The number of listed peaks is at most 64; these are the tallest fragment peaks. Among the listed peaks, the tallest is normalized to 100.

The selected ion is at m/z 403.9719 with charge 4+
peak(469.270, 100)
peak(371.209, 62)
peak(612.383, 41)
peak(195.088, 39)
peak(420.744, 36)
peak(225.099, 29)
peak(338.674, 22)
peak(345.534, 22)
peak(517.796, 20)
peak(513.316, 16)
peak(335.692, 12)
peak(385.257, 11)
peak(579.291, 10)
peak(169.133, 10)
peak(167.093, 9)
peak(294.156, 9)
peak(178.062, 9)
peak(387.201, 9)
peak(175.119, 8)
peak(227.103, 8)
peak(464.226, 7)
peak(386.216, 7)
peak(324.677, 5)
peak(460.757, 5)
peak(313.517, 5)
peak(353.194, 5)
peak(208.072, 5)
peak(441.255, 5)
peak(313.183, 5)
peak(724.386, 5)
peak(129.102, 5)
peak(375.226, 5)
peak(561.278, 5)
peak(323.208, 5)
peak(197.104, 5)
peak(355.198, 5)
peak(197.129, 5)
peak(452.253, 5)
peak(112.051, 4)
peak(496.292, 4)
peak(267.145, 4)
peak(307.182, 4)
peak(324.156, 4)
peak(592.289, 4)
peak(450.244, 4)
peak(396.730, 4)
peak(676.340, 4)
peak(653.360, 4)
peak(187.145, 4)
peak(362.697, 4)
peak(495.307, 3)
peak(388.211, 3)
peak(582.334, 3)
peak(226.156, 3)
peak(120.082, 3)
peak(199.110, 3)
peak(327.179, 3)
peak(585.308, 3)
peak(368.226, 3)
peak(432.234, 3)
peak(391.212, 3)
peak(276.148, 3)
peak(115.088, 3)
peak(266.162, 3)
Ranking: {"SHKPEPPVAGPGR(me)GGR": "almost certain, 98%"}
Formula: C69H113N25O20; Monoisotopic mass: 1611.8594 Da; Error: -0.5 ppm; Species: Homo sapiens; Observed mass: 1611.858 Da
Peak assignments: 169.133 int(PV-CO); 175.119 y1; 197.104 a2; 197.129 int(PV); 199.110 int(PE-CO); 225.099 b2; 226.156 int(KP); 227.103 int(PE); 266.162 int(HK); 307.182 y6^2; 313.183 y10^3; 313.517 y10^3+i; 324.156 int(PEP); 327.179 y7-NH3^2; 335.692 y7^2; 338.674 b6^2; 345.534 y11^3; 353.194 b3; 355.198 int(KPE); 362.697 y8-NH3^2; 371.209 y8^2; 387.201 b7^2; 420.744 y9^2; 432.234 b4-H2O; 450.244 b4; 452.253 int(KPEP); 460.757 y10-NH3^2; 469.270 y10^2; 517.796 y11^2; 561.278 b5-H2O; 579.291 b5; 676.340 b6; 724.386 y8-NH3

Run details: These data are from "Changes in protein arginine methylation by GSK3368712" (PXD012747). The analysed material came from Homo sapiens. Peptides were produced with trypsin as the protease. The fragmentation method was HCD.